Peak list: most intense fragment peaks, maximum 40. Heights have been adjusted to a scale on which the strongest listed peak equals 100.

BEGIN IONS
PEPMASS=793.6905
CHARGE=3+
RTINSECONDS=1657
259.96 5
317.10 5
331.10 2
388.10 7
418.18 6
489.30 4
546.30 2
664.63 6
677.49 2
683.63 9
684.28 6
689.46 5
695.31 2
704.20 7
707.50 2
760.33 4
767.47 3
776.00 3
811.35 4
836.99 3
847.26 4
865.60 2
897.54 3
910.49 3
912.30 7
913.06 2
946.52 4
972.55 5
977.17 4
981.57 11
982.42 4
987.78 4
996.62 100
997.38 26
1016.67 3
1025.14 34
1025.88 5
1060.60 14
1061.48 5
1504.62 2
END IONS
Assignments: y4 418.18 | y5 +A 489.30 | y8 +AEA 760.33 | y9 +S 847.26 | y18^2 811.35 | y20^2 +SD 912.30 | y22^2 +PA 996.62 | y24^2 +GA 1060.60 | b2 +[Carbamidomethyl]-SD 259.96 | b3 +G 317.10 | b4 +A 388.10 | b20^2 910.49 | b22^2 +AA 981.57 | b19-18^2 836.99 | b22-18^2 972.55
Assignment: [Carbamidomethyl]-SDGAPASDSKPSSGGSSSAEAAPSSK (about even); SD[Carbamidomethyl]GAPASDSKPSSGGSSSAEAAPSSK (less likely)

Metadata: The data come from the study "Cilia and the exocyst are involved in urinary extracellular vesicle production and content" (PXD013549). The sample derives from Canis lupus familiaris. Sample details: strain: MDCK; material: extracellular vesicles from conditioned medium; medium: MEM with 5% exosome-depleted FBS; extract: ultracentrifugation pellet, tryptic digest. The digestion used trypsin. Acquisition was done on LTQ Orbitrap Elite. Expect fragment mass errors of up to 0.5 m/z.